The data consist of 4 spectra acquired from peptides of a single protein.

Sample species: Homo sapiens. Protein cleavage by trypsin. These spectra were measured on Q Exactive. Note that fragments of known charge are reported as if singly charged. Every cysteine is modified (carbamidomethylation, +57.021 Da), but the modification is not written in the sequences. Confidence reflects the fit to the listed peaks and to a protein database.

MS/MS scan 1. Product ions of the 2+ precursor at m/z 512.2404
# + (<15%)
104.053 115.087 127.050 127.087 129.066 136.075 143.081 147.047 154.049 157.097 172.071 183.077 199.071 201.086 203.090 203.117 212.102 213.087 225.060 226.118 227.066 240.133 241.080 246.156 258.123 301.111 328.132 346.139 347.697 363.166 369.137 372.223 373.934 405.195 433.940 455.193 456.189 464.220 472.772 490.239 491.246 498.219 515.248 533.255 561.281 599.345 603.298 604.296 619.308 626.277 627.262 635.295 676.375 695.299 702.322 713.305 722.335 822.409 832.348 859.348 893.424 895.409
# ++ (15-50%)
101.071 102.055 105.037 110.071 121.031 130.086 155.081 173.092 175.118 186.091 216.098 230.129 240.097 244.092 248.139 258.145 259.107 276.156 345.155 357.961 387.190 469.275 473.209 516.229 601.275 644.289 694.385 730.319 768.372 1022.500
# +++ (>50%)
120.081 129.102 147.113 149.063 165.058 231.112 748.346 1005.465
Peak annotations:
- 147.113: y1
- 276.156: y2
- 405.195: y3
- 533.255: y4
- 748.346: y6
- 895.409: y7
- 363.166: b3
- 129.102: y1-18
- 130.086: y1-17
- 258.145: y2-18
- 387.190: y3-18
- 515.248: y4-18
- 516.229: y4-17
- 644.289: y5-17
- 258.123: b2-18
- 259.107: b2-17
- 345.155: b3-18
- 346.139: b3-17
- 473.209: b4-18
- 601.275: b5-18
- 730.319: b6-18
- 859.348: b7-18
- 101.071: a1
- 248.139: a2
- 102.055: imm. E
- 120.081: imm. F
Sequences that fit: {"QFSQQEEK": "99%"}

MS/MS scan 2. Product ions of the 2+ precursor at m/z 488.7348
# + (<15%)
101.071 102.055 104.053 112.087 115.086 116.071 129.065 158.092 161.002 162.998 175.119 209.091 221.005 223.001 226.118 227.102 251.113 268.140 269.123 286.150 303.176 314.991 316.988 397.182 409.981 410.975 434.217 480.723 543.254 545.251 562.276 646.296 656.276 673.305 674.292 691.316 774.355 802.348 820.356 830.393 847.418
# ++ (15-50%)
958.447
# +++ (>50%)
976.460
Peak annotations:
- 175.119: y1
- 303.176: y2
- 434.217: y3
- 562.276: y4
- 691.316: y5
- 847.418: y6
- 286.150: b2
- 543.254: b4
- 674.292: b5
- 802.348: b6
- 158.092: y1-17
- 545.251: y4-17
- 673.305: y5-18
- 830.393: y6-17
- 268.140: b2-18
- 269.123: b2-17
- 397.182: b3-18
- 656.276: b5-18
- 102.055: a1
- 646.296: a5
- 774.355: a6
- 976.460: precursor
- 101.071: imm. Q
- 104.053: imm. M
- 112.087: imm. R-17
Sequences that fit: {"EREQMQR": "99%"}

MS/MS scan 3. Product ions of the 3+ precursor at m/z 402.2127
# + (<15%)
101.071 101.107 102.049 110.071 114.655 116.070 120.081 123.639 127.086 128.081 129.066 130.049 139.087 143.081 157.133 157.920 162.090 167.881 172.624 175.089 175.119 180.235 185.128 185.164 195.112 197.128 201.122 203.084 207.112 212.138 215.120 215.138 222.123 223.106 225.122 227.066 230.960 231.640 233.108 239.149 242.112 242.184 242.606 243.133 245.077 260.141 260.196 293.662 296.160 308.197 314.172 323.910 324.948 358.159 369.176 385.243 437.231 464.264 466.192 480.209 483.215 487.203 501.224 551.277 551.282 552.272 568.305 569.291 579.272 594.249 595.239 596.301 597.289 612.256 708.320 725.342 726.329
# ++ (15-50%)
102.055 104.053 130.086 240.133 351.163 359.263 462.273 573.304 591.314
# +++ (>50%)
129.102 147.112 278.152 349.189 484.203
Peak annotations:
- 147.112: y1
- 278.152: y2
- 349.189: y3
- 462.273: y4
- 231.640: y4(2+)
- 591.314: y5
- 296.160: y5(2+)
- 501.224: b4
- 129.102: y1-18
- 130.086: y1-17
- 260.141: y2-18
- 573.304: y5-18
- 239.149: b2-18
- 240.133: b2-17
- 120.081: b2-18(2+)
- 369.176: b3-17
- 483.215: b4-18
- 484.203: b4-17
- 242.112: b4-18(2+)
- 242.606: b4-17(2+)
- 596.301: b5-18
- 597.289: b5-17
- 725.342: b6-18
- 726.329: b6-17
- 101.071: a1
- 157.133: int(LA-28)
- 175.089: int(AM-28)
- 185.128: int(LA)
- 203.084: int(AM)
- 215.138: int(LE-28)
- 225.122: int(LE-18)
- 227.066: int(ED-18)
- 243.133: int(LE)
- 245.077: int(ED)
- 314.172: int(ELA)
- 358.159: int(EDL)
- 487.203: int(EDLE)
- 101.107: imm. K
- 102.055: imm. E
- 104.053: imm. M
Sequences that fit: {"QKEDLELAMK": "99%"}

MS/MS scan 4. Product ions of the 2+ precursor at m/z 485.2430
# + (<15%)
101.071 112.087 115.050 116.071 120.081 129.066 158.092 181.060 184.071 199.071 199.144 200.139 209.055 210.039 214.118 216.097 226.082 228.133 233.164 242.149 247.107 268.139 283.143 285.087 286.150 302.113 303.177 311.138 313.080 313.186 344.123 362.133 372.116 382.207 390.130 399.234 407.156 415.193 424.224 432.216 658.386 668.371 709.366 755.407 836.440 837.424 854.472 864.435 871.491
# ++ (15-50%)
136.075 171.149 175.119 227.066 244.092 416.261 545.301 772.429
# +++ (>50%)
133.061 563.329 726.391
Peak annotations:
- 175.119: y1
- 303.177: y2
- 416.261: y3
- 563.329: y4
- 726.391: y5
- 244.092: b2
- 407.156: b3
- 158.092: y1-17
- 286.150: y2-17
- 399.234: y3-17
- 709.366: y5-17
- 837.424: y6-17
- 226.082: b2-18
- 227.066: b2-17
- 390.130: b3-17
- 216.097: a2
- 242.149: int(LQ)
- 283.143: int(YF-28)
- 311.138: int(YF)
- 424.224: int(YFL)
- 101.071: imm. Q
- 112.087: imm. R-17
- 120.081: imm. F
- 136.075: imm. Y
Sequences that fit: {"DQYFLQR": "99%"}

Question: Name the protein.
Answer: Serine/threonine-protein kinase 10 (STK10, O94804).

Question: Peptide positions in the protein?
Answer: QKEDLELAMK (702-711), DQYFLQR (764-770), EREQMQR (780-786), QFSQQEEK (842-849).

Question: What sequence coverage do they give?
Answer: 3% of the protein: 32 of 968 residues.